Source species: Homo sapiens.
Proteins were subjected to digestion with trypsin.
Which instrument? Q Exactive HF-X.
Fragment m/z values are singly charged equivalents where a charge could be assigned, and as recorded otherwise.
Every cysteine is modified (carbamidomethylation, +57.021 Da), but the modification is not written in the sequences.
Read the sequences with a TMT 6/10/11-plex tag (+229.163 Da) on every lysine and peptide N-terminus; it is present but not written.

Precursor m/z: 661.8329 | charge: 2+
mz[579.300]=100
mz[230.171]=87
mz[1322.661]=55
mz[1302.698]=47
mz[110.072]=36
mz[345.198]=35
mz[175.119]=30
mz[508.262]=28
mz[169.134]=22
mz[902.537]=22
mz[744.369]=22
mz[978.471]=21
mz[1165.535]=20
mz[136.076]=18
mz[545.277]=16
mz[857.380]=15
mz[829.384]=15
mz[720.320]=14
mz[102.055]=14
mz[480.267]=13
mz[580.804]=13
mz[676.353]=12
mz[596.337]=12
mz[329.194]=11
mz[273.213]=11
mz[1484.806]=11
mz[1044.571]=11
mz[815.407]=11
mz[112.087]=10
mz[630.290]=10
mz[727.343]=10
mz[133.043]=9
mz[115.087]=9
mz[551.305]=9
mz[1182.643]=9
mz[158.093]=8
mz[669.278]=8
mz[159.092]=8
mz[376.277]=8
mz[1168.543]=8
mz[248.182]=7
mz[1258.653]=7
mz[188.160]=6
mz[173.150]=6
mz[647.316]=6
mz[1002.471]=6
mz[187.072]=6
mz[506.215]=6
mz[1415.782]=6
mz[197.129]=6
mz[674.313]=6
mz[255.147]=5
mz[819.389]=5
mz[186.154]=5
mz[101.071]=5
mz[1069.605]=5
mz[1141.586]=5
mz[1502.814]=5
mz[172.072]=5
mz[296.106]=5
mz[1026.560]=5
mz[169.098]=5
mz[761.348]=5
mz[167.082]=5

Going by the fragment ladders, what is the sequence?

The precursor ion at m/z 661.8329 carries charge 2+, so its neutral mass is 1321.651 Da.

y series, C-terminal residue first, counted from water plus a proton (19.018):
y ion 647.316: +628.298 = residues left unassigned
y ion 744.369: +97.053 = P
y ion 815.407: +71.038 = A
y ion 978.471: +163.064 = Y
Subtracting the last y ion from MH+: 344.19 = D with the terminal +229.16

b-ion ladder, read starting at the N-terminus, from a single proton (1.007):
b1 345.198: +344.191 = D with the terminal +229.16
b2 508.262: +163.064 = Y
b3 579.300: +71.038 = A
b4 676.353: +97.053 = P
b ion 1026.560: +350.207 = residues left unassigned
b ion 1141.586: +115.026 = D
From the last b ion up to MH+ less water: 163.06 = Y

What the steps support is DYAP(350.207 Da)DY; they leave the rest open.

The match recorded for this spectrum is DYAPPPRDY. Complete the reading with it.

- PPR: calculated 350.207, observed 350.207
Whole peptide: calculated 1321.651 Da, measured 1321.651.

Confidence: 0.99
Labelled peaks:
112.087	immonium R-NH3
136.076	immonium Y
230.171	intact tag
345.198	b1
480.267	a2
508.262	b2
551.305	a3
579.300	b3
630.290	y5-NH3
647.316	y5
676.353	b4
727.343	y6-NH3
744.369	y6
815.407	y7
978.471	y8
1026.560	b7
1141.586	b8
1322.661	p